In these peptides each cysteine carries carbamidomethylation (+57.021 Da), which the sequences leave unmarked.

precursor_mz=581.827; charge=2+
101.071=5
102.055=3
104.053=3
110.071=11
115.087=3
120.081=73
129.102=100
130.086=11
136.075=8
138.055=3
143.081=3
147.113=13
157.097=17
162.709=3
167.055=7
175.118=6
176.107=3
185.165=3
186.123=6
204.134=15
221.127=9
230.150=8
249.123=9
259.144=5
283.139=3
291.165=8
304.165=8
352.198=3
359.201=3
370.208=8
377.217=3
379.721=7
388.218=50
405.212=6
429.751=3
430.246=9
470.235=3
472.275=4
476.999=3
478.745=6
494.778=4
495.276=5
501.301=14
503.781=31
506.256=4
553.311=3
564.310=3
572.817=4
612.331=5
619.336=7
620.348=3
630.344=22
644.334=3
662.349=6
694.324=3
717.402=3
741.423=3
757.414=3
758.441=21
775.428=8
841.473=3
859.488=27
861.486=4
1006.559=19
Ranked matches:
  GVFTKELPSGK - 99%
Modifications: none | Chemical formula: C53H87N13O16 | Explained intensity: 82% | Residues whose order the peaks leave open: none
Annotation: 102.055 = imm E | 120.081 = imm F | 129.102 = a2 | 130.086 = y1-NH3 | 147.113 = y1 | 157.097 = b2 | 186.123 = y2-H2O | 204.134 = y2 | 221.127 = internal FT-CO | 230.150 = internal TK | 249.123 = internal FT | 291.165 = y3 | 304.165 = b3 | 370.208 = y4-H2O | 377.217 = a4 | 379.721 = y7++ | 388.218 = y4 | 405.212 = b4 | 430.246 = y8++ | 472.275 = internal TKEL | 494.778 = y9-H2O++ | 501.301 = y5 | 503.781 = y9++ | 506.256 = internal FTKE | 553.311 = y10++ | 572.817 = precursor-H2O++ | 612.331 = y6-H2O | 630.344 = y6 | 644.334 = b6-H2O | 662.349 = b6 | 758.441 = y7 | 775.428 = b7 | 841.473 = y8-H2O | 859.488 = y8 | 1006.559 = y9

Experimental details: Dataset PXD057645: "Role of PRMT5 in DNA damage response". Species: Homo sapiens. The protease used was trypsin. Which instrument and fragmentation? Orbitrap Exploris 240 and HCD.